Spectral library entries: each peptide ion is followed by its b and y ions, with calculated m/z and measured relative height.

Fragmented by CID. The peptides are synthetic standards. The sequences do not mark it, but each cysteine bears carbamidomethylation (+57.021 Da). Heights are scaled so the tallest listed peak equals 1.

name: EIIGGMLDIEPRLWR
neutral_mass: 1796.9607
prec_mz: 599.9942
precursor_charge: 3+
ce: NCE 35
data:
  175.119: 0.01  # y1
  237.645: 0.01  # y3++
  243.134: 0.05  # b2
  356.218: 0.03  # b3
  361.198: 0.01  # y2
  364.222: 0.09  # y5++
  413.239: 0.01  # b4
  428.743: 0.10  # y6++
  470.261: 0.01  # b5
  474.282: 0.01  # y3
  485.285: 0.18  # y7++
  542.799: 0.21  # y8++
  630.383: 0.01  # y4
  664.861: 0.18  # y10++
  693.372: 0.28  # y11++
  714.385: 0.01  # b7
  721.882: 1.00  # y12++
  727.436: 0.02  # y5
  778.424: 0.55  # y13++
  812.432: 0.02  # b14++
  829.412: 0.01  # b8
  834.966: 0.01  # y14++
  969.563: 0.01  # y7
  1071.539: 0.01  # b10
  1084.590: 0.01  # y8

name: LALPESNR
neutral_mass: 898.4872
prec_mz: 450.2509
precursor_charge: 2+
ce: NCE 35
data:
  175.119: 0.01  # y1
  185.128: 0.20  # b2
  253.122: 0.15  # y4++
  289.162: 0.01  # y2
  298.213: 0.28  # b3
  301.648: 0.17  # y5++
  358.190: 0.45  # y6++
  376.194: 0.02  # y3
  393.709: 0.01  # y7++
  395.265: 0.01  # b4
  505.237: 0.02  # y4
  524.308: 0.01  # b5
  602.289: 1.00  # y5
  611.340: 0.01  # b6
  715.373: 0.14  # y6
  786.410: 0.02  # y7

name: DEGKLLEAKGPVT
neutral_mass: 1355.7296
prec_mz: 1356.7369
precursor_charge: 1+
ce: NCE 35
data:
  430.193: 0.02  # b4
  501.303: 0.12  # y5
  543.277: 0.09  # b5
  572.340: 0.16  # y6
  656.361: 0.16  # b6
  701.383: 0.07  # y7
  785.404: 0.23  # b7
  814.467: 0.07  # y8
  856.441: 0.49  # b8
  927.551: 0.08  # y9
  984.536: 0.95  # b9
  1041.557: 0.56  # b10
  1055.646: 0.03  # y10
  1112.667: 0.27  # y11
  1138.610: 0.02  # b11
  1237.679: 1.00  # b12
  1241.710: 0.39  # y12

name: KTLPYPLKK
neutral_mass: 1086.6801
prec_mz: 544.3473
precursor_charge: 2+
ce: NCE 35
data:
  220.647: 0.01  # b4++
  230.150: 0.08  # b2
  243.176: 0.06  # y4++
  275.208: 0.05  # y2
  302.179: 0.01  # b5++
  343.234: 0.16  # b3
  373.234: 0.07  # y6++
  388.292: 0.02  # y3
  407.247: 0.02  # b7++
  429.776: 0.12  # y7++
  440.287: 0.04  # b4
  471.295: 0.12  # b8++
  480.300: 0.28  # y8++
  485.345: 0.26  # y4
  603.350: 0.10  # b5
  648.408: 0.05  # y5
  700.403: 0.03  # b6
  745.461: 1.00  # y6
  813.487: 0.24  # b7
  858.545: 0.49  # y7
  941.582: 0.70  # b8
  959.592: 0.80  # y8

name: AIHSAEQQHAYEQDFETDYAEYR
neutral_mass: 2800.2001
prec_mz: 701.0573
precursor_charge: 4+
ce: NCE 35
data:
  234.116: 0.02  # y3++
  240.632: 0.01  # b5++
  322.187: 0.03  # b3
  338.182: 0.22  # y2
  351.166: 0.03  # y5++
  358.509: 0.01  # b10+++
  369.182: 0.03  # b7++
  408.680: 0.02  # y6++
  409.219: 0.02  # b4
  433.212: 0.02  # b8++
  459.204: 0.12  # y7++
  467.225: 0.23  # y3
  480.257: 0.02  # b5
  498.564: 0.05  # b13+++
  523.725: 0.03  # y8++
  536.906: 0.17  # b14+++
  537.260: 0.17  # b10++
  538.262: 0.40  # y4
  597.259: 0.04  # y9++
  609.299: 0.08  # b6
  618.791: 0.07  # b11++
  628.943: 0.32  # b16+++
  646.271: 0.07  # y15+++
  654.773: 0.03  # y10++
  662.626: 0.15  # b17+++
  683.313: 0.60  # b12++
  688.957: 0.15  # y16+++
  718.802: 0.02  # y11++
  731.643: 0.01  # y17+++
  737.358: 0.01  # b7
  747.342: 0.20  # b13++
  774.658: 0.06  # y18+++
  779.001: 0.22  # b20+++
  798.337: 0.01  # y19+++
  804.856: 1.00  # b14++
  816.352: 0.32  # y6
  822.016: 0.21  # b21+++
  827.347: 0.02  # y20+++
  864.855: 0.03  # y13++
  865.416: 0.03  # b8
  876.370: 0.08  # b22+++
  878.390: 0.36  # b15++
  900.373: 0.02  # y14++
  910.728: 0.01  # y22+++
  917.400: 0.22  # y7
  942.911: 0.46  # b16++
  993.435: 0.05  # b17++
  1002.475: 0.15  # b9
  1032.932: 0.01  # y16++
  1046.443: 0.09  # y8
  1050.948: 0.36  # b18++
  1073.512: 0.01  # b10
  1161.483: 0.01  # y18++
  1167.999: 0.01  # b20++
  1193.511: 0.01  # y9
  1232.520: 0.01  # b21++
  1236.576: 0.01  # b11
  1365.589: 0.01  # y22++
  1365.618: 0.01  # b12

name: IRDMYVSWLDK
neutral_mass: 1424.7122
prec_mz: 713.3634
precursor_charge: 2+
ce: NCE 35
data:
  262.140: 0.37  # y2
  270.192: 0.08  # b2
  340.165: 0.01  # b5++
  374.205: 0.01  # y6++
  375.224: 0.29  # y3
  385.219: 0.16  # b3
  433.215: 0.02  # b7++
  516.260: 0.07  # b4
  521.257: 0.01  # y8++
  526.255: 0.03  # b8++
  561.303: 0.24  # y4
  582.797: 0.02  # b9++
  640.311: 0.03  # b10++
  648.335: 0.68  # y5
  656.821: 0.05  # y10++
  679.323: 0.30  # b5
  747.404: 0.16  # y6
  778.392: 0.92  # b6
  865.424: 0.54  # b7
  910.467: 0.10  # y7
  1041.507: 0.17  # y8
  1051.503: 0.77  # b8
  1156.534: 0.29  # y9
  1164.587: 1.00  # b9
  1279.614: 0.87  # b10
  1312.635: 0.01  # y10

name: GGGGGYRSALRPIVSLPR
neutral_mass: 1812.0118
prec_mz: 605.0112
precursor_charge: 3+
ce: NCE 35
data:
  172.072: 0.01  # b3
  175.119: 0.02  # y1
  193.132: 0.01  # y3++
  229.093: 0.01  # b4
  272.172: 0.04  # y2
  286.115: 0.01  # b5
  286.182: 0.01  # y5++
  303.143: 0.01  # b7++
  346.659: 0.01  # b8++
  382.178: 0.09  # b9++
  385.256: 0.02  # y3
  391.250: 0.05  # y7++
  438.720: 0.01  # b10++
  449.178: 0.02  # b6
  469.301: 0.13  # y8++
  472.288: 0.15  # y4
  516.770: 0.61  # b11++
  525.843: 0.06  # y9++
  561.361: 0.12  # y10++
  565.297: 0.03  # b12++
  571.356: 0.25  # y5
  605.279: 0.01  # b7
  621.839: 0.04  # b13++
  671.373: 0.06  # b14++
  684.440: 0.07  # y6
  692.311: 0.04  # b8
  714.889: 0.24  # b15++
  763.348: 0.26  # b9
  764.460: 0.18  # y13++
  771.431: 0.56  # b16++
  781.493: 1.00  # y7
  792.970: 0.02  # y14++
  819.957: 0.11  # b17++
  821.481: 0.03  # y15++
  876.432: 0.13  # b10
  878.502: 0.03  # y17++
  937.594: 0.02  # y8
  1032.533: 0.01  # b11
  1050.678: 0.01  # y9
  1129.586: 0.01  # b12
  1364.849: 0.01  # y12
  1428.771: 0.01  # b15

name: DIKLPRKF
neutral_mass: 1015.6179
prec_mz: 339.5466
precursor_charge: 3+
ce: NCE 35
data:
  147.594: 0.01  # y2++
  166.086: 0.09  # y1
  179.110: 0.01  # b3++
  225.645: 0.02  # y3++
  229.118: 0.03  # b2
  235.652: 0.01  # b4++
  274.171: 0.03  # y4++
  284.179: 0.01  # b5++
  294.181: 0.02  # y2
  330.713: 0.27  # y5++
  357.213: 0.01  # b3
  362.229: 0.01  # b6++
  394.761: 1.00  # y6++
  450.282: 0.01  # y3
  470.297: 0.01  # b4
  547.335: 0.15  # y4
  567.350: 0.01  # b5
  660.419: 0.04  # y5
  723.451: 0.01  # b6
  788.514: 0.01  # y6

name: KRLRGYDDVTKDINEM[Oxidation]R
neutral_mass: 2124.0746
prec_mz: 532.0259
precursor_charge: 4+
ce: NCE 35
data:
  143.105: 0.01  # b2++
  175.119: 0.03  # y1
  204.475: 0.01  # b5+++
  226.102: 0.01  # y3++
  258.829: 0.03  # b6+++
  277.698: 0.03  # b4++
  283.124: 0.01  # y4++
  285.203: 0.01  # b2
  297.172: 0.01  # b7+++
  306.209: 0.01  # b5++
  307.820: 0.01  # y7+++
  322.154: 0.15  # y2
  335.514: 0.01  # b8+++
  339.666: 0.01  # y5++
  341.503: 0.01  # y8+++
  368.537: 0.01  # b9+++
  374.525: 0.01  # y9+++
  397.179: 0.07  # y6++
  398.287: 0.01  # b3
  402.219: 0.02  # b10+++
  412.868: 0.01  # y10+++
  444.918: 0.27  # b11+++
  445.254: 0.27  # b7++
  451.197: 0.13  # y3
  451.210: 0.13  # y11+++
  461.227: 0.10  # y7++
  483.260: 0.38  # b12+++
  502.767: 0.55  # b8++
  505.565: 0.12  # y12+++
  511.750: 1.00  # y8++
  520.955: 0.33  # b13+++
  524.572: 0.05  # y13+++
  552.301: 0.20  # b9++
  554.389: 0.03  # b4
  558.969: 0.05  # b14+++
  561.285: 0.17  # y9++
  565.240: 0.30  # y4
  601.983: 0.24  # b15+++
  602.825: 0.21  # b10++
  611.410: 0.08  # b5
  614.300: 0.14  # y15+++
  618.798: 0.17  # y10++
  666.873: 0.50  # b11++
  676.312: 0.03  # y11++
  678.324: 0.15  # y5
  724.386: 0.28  # b12++
  774.473: 0.01  # b6
  780.928: 0.05  # b13++
  786.354: 0.03  # y13++
  793.351: 0.17  # y6
  864.404: 0.01  # y14++
  889.500: 0.01  # b7
  902.471: 0.01  # b15++
  921.446: 0.02  # y7
  1004.527: 0.01  # b8
  1022.494: 0.01  # y8
  1103.596: 0.01  # b9
  1121.562: 0.01  # y9